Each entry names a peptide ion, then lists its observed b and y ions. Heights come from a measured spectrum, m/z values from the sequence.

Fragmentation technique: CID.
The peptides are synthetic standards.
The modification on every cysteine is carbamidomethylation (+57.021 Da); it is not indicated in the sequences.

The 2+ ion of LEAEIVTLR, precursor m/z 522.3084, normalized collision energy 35
mz[175.119]=0.010 "y1"
mz[243.134]=0.330 "b2"
mz[288.203]=0.050 "y2"
mz[314.171]=0.090 "b3"
mz[389.251]=0.200 "y3"
mz[401.245]=0.020 "y7++"
mz[443.214]=0.140 "b4"
mz[465.766]=0.010 "y8++"
mz[488.319]=0.360 "y4"
mz[556.298]=0.160 "b5"
mz[601.403]=0.260 "y5"
mz[655.366]=0.120 "b6"
mz[730.446]=0.170 "y6"
mz[756.414]=0.030 "b7"
mz[801.483]=1.000 "y7"
mz[869.498]=0.020 "b8"
mz[930.525]=0.040 "y8"

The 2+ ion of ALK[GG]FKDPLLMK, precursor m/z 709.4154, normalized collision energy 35
mz[278.153]=0.060 "y2"
mz[301.191]=0.010 "y5++"
mz[358.704]=0.020 "y6++"
mz[391.237]=0.060 "y3"
mz[409.232]=0.020 "b6++"
mz[422.752]=0.030 "y7++"
mz[427.266]=0.170 "b3"
mz[457.758]=0.010 "b7++"
mz[496.286]=0.020 "y8++"
mz[504.321]=0.010 "y4"
mz[514.300]=0.030 "b8++"
mz[570.842]=0.040 "b9++"
mz[574.335]=0.120 "b4"
mz[601.374]=1.000 "y5"
mz[617.355]=0.290 "y9++"
mz[636.363]=0.100 "b10++"
mz[673.897]=0.120 "y10++"
mz[702.430]=0.020 "b5"
mz[716.401]=0.040 "y6"
mz[817.457]=0.640 "b6"
mz[844.496]=0.110 "y7"
mz[914.509]=0.020 "b7"
mz[991.565]=0.200 "y8"
mz[1027.594]=0.060 "b8"
mz[1140.678]=0.120 "b9"
mz[1233.702]=0.010 "y9"
mz[1271.718]=0.080 "b10"

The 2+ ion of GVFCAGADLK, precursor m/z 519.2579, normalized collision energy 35
mz[157.097]=0.020 "b2"
mz[260.197]=0.070 "y2"
mz[304.166]=0.040 "b3"
mz[375.224]=0.060 "y3"
mz[441.213]=1.000 "y8++"
mz[446.261]=0.030 "y4"
mz[464.196]=0.050 "b4"
mz[490.747]=0.010 "y9++"
mz[503.282]=0.170 "y5"
mz[535.233]=0.080 "b5"
mz[574.320]=0.160 "y6"
mz[592.255]=0.020 "b6"
mz[663.292]=0.050 "b7"
mz[734.350]=0.180 "y7"
mz[778.319]=0.060 "b8"
mz[881.419]=0.210 "y8"
mz[891.403]=0.050 "b9"

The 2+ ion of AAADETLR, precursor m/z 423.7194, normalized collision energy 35
mz[143.081]=0.230 "b2"
mz[175.119]=0.050 "y1"
mz[214.119]=0.100 "b3"
mz[288.203]=0.040 "y2"
mz[329.146]=0.100 "b4"
mz[352.682]=0.290 "y6++"
mz[388.201]=0.130 "y7++"
mz[389.251]=0.130 "y3"
mz[458.188]=0.050 "b5"
mz[518.293]=0.170 "y4"
mz[559.236]=0.020 "b6"
mz[633.320]=0.330 "y5"
mz[672.320]=0.030 "b7"
mz[704.357]=1.000 "y6"
mz[775.394]=0.030 "y7"

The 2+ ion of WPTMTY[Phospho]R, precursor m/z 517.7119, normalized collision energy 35
mz[175.119]=0.070 "y1"
mz[284.139]=0.380 "b2"
mz[325.622]=0.010 "y4++"
mz[376.146]=0.110 "y5++"
mz[385.187]=0.130 "b3"
mz[418.149]=0.100 "y2"
mz[424.672]=0.800 "y6++"
mz[650.237]=0.420 "y4"
mz[751.284]=1.000 "y5"
mz[848.337]=0.500 "y6"
mz[860.305]=0.080 "b6"

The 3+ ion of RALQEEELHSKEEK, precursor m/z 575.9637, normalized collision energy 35
mz[228.146]=0.044 "b2"
mz[276.155]=0.089 "y2"
mz[299.669]=0.044 "b5++"
mz[341.230]=0.044 "b3"
mz[364.190]=0.022 "b6++"
mz[379.196]=0.089 "y6++"
mz[405.198]=0.067 "y3"
mz[428.712]=0.044 "b7++"
mz[435.738]=0.200 "y7++"
mz[469.288]=0.089 "b4"
mz[485.254]=0.044 "b8++"
mz[500.259]=0.133 "y8++"
mz[533.293]=0.244 "y4"
mz[553.783]=0.267 "b9++"
mz[564.780]=0.311 "y9++"
mz[597.299]=0.133 "b10++"
mz[598.331]=0.244 "b5"
mz[620.325]=0.267 "y5"
mz[629.302]=0.022 "y10++"
mz[661.347]=0.111 "b11++"
mz[693.331]=0.111 "y11++"
mz[725.868]=0.355 "b12++"
mz[727.373]=0.289 "b6"
mz[749.873]=0.044 "y12++"
mz[757.384]=0.178 "y6"
mz[785.391]=0.067 "y13++"
mz[790.389]=1.000 "b13++"
mz[856.416]=0.378 "b7"
mz[870.468]=0.044 "y7"
mz[969.500]=0.267 "b8"
mz[1106.559]=0.044 "b9"

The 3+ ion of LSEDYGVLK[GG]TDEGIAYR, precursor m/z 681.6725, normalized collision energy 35
mz[201.123]=0.020 "b2"
mz[330.166]=0.010 "b3"
mz[338.182]=0.070 "y2"
mz[409.219]=0.210 "y3"
mz[445.193]=0.060 "b4"
mz[462.725]=0.040 "y8++"
mz[522.303]=0.070 "y4"
mz[560.288]=0.040 "b9++"
mz[579.325]=0.280 "y5"
mz[583.794]=0.370 "y9++"
mz[608.256]=0.070 "b5"
mz[610.812]=0.030 "b10++"
mz[640.336]=0.530 "y10++"
mz[665.278]=0.030 "b6"
mz[668.325]=0.040 "b11++"
mz[689.870]=0.040 "y11++"
mz[708.367]=0.200 "y6"
mz[718.381]=0.450 "y12++"
mz[732.846]=0.040 "b12++"
mz[761.357]=0.030 "b13++"
mz[764.346]=0.190 "b7"
mz[799.912]=0.210 "y13++"
mz[817.899]=0.020 "b14++"
mz[823.394]=0.150 "y7"
mz[853.418]=0.020 "b15++"
mz[857.426]=0.390 "y14++"
mz[877.430]=0.100 "b8"
mz[921.947]=1.000 "y15++"
mz[924.442]=0.230 "y8"
mz[965.463]=0.310 "y16++"
mz[1119.568]=0.040 "b9"
mz[1166.580]=0.020 "y9"
mz[1279.664]=0.020 "y10"

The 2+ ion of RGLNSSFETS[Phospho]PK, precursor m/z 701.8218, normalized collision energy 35
mz[214.130]=0.010 "b2"
mz[244.166]=0.540 "y2"
mz[327.214]=0.040 "b3"
mz[394.665]=0.010 "y6++"
mz[411.164]=0.070 "y3"
mz[441.257]=0.090 "b4"
mz[446.220]=0.020 "b8++"
mz[481.697]=0.020 "y8++"
mz[496.743]=0.020 "b9++"
mz[512.212]=0.240 "y4"
mz[528.289]=0.110 "b5"
mz[538.718]=0.010 "y9++"
mz[580.243]=0.020 "b10++"
mz[595.260]=0.020 "y10++"
mz[615.321]=0.120 "b6"
mz[628.769]=0.060 "b11++"
mz[641.254]=0.030 "y5"
mz[762.389]=0.180 "b7"
mz[788.323]=0.080 "y6"
mz[875.355]=0.050 "y7"
mz[891.432]=1.000 "b8"
mz[962.387]=0.070 "y8"
mz[992.480]=0.230 "b9"
mz[1076.430]=0.010 "y9"
mz[1159.478]=0.050 "b10"
mz[1189.514]=0.020 "y10"
mz[1246.535]=0.040 "y11"

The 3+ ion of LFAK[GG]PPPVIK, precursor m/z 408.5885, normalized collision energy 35
mz[147.113]=0.010 "y1"
mz[260.197]=0.020 "y2"
mz[261.160]=0.190 "b2"
mz[277.189]=0.030 "y5++"
mz[287.671]=1.000 "b4++"
mz[325.715]=0.520 "y6++"
mz[332.197]=0.080 "b3"
mz[336.197]=0.270 "b5++"
mz[359.265]=0.010 "y3"
mz[384.724]=0.150 "b6++"
mz[433.250]=0.010 "b7++"
mz[446.784]=0.080 "y7++"
mz[456.318]=0.160 "y4"
mz[482.784]=0.430 "b8++"
mz[539.326]=0.080 "b9++"
mz[553.371]=0.250 "y5"
mz[555.837]=0.150 "y9++"
mz[574.335]=0.280 "b4"
mz[650.424]=0.510 "y6"
mz[671.388]=0.020 "b5"

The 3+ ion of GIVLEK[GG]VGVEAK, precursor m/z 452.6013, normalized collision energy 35
mz[171.113]=0.060 "b2"
mz[218.150]=0.010 "y2"
mz[252.145]=0.020 "y5++"
mz[270.181]=0.050 "b3"
mz[301.679]=0.020 "y6++"
mz[347.193]=0.020 "y3"
mz[377.727]=0.040 "b6++"
mz[383.265]=0.020 "b4"
mz[422.748]=0.040 "y7++"
mz[427.261]=0.170 "b7++"
mz[446.261]=0.060 "y4"
mz[487.269]=0.050 "y8++"
mz[503.282]=0.260 "y5"
mz[505.306]=0.020 "b9++"
mz[512.308]=0.060 "b5"
mz[543.811]=0.190 "y9++"
mz[569.827]=0.010 "b10++"
mz[593.346]=1.000 "y10++"
mz[602.351]=0.040 "y6"
mz[754.446]=0.020 "b6"
mz[973.531]=0.010 "y8"

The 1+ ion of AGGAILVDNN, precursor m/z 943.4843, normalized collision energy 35
mz[362.131]=0.020 "y3"
mz[370.208]=0.140 "b5"
mz[461.199]=0.140 "y4"
mz[483.293]=0.460 "b6"
mz[574.283]=0.360 "y5"
mz[582.361]=1.000 "b7"
mz[687.367]=0.150 "y6"
mz[697.388]=0.320 "b8"
mz[758.404]=0.020 "y7"
mz[811.431]=0.410 "b9"
mz[815.426]=0.100 "y8"
mz[872.447]=0.010 "y9"

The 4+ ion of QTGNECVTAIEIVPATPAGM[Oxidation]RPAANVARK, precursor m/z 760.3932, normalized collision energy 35
mz[377.213]=0.010 "y10+++"
mz[541.963]=0.130 "y16+++"
mz[574.986]=0.030 "y17+++"
mz[593.827]=0.020 "y11++"
mz[655.695]=0.040 "y19+++"
mz[677.872]=0.060 "y13++"
mz[690.251]=0.020 "b6"
mz[693.389]=0.020 "y20+++"
mz[717.069]=0.030 "y21+++"
mz[728.396]=0.040 "y14++"
mz[729.437]=0.030 "y7"
mz[783.774]=0.010 "y23+++"
mz[789.320]=0.010 "b7"
mz[812.441]=1.000 "y16++"
mz[837.117]=0.020 "y24+++"
mz[861.975]=0.120 "y17++"
mz[890.367]=0.020 "b8"
mz[918.517]=0.080 "y18++"
mz[961.404]=0.020 "b9"
mz[983.039]=0.050 "y19++"
mz[1039.581]=0.010 "y20++"
mz[1074.488]=0.020 "b10"
mz[1075.099]=0.010 "y21++"
mz[1186.647]=0.010 "y11"
mz[1203.531]=0.060 "b11"
mz[1316.615]=0.020 "b12"
mz[1415.683]=0.010 "b13"